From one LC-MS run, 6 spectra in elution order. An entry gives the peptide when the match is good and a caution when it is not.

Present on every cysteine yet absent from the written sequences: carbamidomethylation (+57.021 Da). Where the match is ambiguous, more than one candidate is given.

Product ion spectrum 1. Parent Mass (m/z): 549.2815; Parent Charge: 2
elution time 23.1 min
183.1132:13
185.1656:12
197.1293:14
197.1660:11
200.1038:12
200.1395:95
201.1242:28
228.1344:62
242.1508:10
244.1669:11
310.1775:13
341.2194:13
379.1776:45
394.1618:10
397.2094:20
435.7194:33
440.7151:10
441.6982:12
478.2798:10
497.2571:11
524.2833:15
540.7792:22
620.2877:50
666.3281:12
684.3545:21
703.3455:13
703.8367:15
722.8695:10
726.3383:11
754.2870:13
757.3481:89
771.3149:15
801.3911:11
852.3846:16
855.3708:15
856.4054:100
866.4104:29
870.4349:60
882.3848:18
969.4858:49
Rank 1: NIIHGSDS(+27.99)VK - unlikely, 20%; alternatively NIIHGS(+27.99)DSVK - unlikely, 20%
The fragments leave the site open.
Peak labels, assuming the first:
ion	m/z
a_2	200.14
b_2	228.13
b_3	341.22
y_7^2	379.18
y_8^2	435.72
b_4	478.28
y_6	620.29
y_7	757.35
b_8	852.38
y_8	870.43

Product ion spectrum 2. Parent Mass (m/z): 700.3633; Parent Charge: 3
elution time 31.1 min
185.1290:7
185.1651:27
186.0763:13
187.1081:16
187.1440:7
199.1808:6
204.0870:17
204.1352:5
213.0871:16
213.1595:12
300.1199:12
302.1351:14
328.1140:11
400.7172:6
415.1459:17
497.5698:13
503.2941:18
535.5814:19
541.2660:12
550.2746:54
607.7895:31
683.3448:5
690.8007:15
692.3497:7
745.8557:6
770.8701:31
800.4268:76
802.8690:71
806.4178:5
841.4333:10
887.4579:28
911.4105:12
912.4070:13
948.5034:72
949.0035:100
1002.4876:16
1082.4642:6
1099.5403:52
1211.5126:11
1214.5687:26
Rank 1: PGQFIRSVDPDSPAEASGLR - probable, 90%
Peak labels:
ion	m/z
PDS internal	300.12
SVD internal	302.14
DPD internal	328.11
y_8^2	400.72
DPDS internal	415.15
y_5	503.29
y_11-18^2	541.27
y_11^2	550.27
y_12^2	607.79
y_8	800.43
y_9	887.46
y_10	1002.49
y_11	1099.54
y_12	1214.57

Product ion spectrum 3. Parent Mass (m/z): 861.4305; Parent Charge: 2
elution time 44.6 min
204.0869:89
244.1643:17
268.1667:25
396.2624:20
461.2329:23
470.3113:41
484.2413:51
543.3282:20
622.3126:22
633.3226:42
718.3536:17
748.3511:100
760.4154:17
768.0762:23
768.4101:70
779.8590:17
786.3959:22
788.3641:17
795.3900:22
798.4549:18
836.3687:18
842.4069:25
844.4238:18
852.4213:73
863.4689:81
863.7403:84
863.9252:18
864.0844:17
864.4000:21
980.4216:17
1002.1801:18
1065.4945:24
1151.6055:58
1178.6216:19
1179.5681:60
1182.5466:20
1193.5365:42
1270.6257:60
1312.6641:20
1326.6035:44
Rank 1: GPIKFNVW(+31.99)DTAGQEK - probable, 85%
Peak labels:
ion	m/z
b_3	268.17
b_4	396.26
y_4	461.23
b_5	543.33
b_11-18^2	622.31
y_6	633.32
y_7	748.35
b_14-17^2	779.86
parent-18^2	852.42
y_9	1065.49
y_11	1326.60

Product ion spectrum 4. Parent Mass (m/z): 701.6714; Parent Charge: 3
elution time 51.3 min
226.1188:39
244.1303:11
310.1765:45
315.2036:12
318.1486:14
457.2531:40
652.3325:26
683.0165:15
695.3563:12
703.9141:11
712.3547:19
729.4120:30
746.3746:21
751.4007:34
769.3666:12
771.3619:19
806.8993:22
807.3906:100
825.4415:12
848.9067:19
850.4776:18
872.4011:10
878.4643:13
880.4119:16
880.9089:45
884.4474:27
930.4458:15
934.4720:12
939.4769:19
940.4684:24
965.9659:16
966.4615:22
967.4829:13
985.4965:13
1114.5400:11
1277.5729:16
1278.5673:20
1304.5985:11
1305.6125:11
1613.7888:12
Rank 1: ATAVM(+15.99)PDGQ(+0.98)FKDISLSDYK - probable, 85%
Peak labels:
ion	m/z
b_3-18	226.12
b_3	244.13
y_2	310.18
AVM(+15.99) internal	318.15
y_6	712.35
y_14^2	807.39
y_7	825.44
y_15-64^2	848.91
y_15-17^2	872.40
y_15^2	880.91
y_16^2	930.45
y_8	940.47
y_17^2	965.97
y_17^2 isotope	966.46
b_12	1278.57
y_14	1613.79

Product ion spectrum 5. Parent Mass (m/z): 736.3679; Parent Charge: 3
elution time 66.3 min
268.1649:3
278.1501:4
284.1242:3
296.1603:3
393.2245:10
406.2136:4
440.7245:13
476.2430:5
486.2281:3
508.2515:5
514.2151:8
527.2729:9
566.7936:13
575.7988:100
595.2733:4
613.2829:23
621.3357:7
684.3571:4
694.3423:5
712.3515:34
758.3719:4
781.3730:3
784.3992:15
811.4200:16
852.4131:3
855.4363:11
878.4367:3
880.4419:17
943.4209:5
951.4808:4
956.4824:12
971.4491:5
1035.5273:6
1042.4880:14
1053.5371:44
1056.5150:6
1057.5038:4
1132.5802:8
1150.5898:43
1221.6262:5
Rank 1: VTGYLIEMQKVDQHEWTK as its M+2 isotope - possible, 45%; alternatively VTGYLIEMQ(+0.98)KVDQHEWTK as its M+1 isotope - unlikely, 5%; alternatively M(+15.99)RDFKVTGLTEGLEYEFR - unlikely, 5%
Peak labels, assuming the first:
ion	m/z
y_7	943.42
b_9	1035.53
y_8	1042.49
y_17^2	1053.54

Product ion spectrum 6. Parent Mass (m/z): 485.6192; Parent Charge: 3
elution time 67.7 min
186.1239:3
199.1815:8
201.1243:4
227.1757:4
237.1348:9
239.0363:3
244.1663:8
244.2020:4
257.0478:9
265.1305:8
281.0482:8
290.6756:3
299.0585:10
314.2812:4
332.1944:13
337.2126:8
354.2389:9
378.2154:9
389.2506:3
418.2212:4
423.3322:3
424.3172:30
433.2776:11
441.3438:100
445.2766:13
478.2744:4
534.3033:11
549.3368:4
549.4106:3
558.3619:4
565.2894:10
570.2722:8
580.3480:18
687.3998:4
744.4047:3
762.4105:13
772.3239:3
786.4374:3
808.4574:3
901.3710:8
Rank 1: (+27.99)-VHLVGIDIFTGKK - probable, 85%
Peak labels:
ion	m/z
a_2	237.13
b_2	265.13
y_5^2	290.68
b_3	378.22
y_4	433.28
b_5	534.30
y_5	580.35
b_7-18	744.40
b_7	762.41
y_7	808.46

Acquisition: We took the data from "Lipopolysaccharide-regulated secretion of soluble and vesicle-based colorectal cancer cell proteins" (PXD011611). Taxonomy: Homo sapiens. Protease for the digest: trypsin. Mass spectrometer: Q Exactive. Fragmentation method: HCD.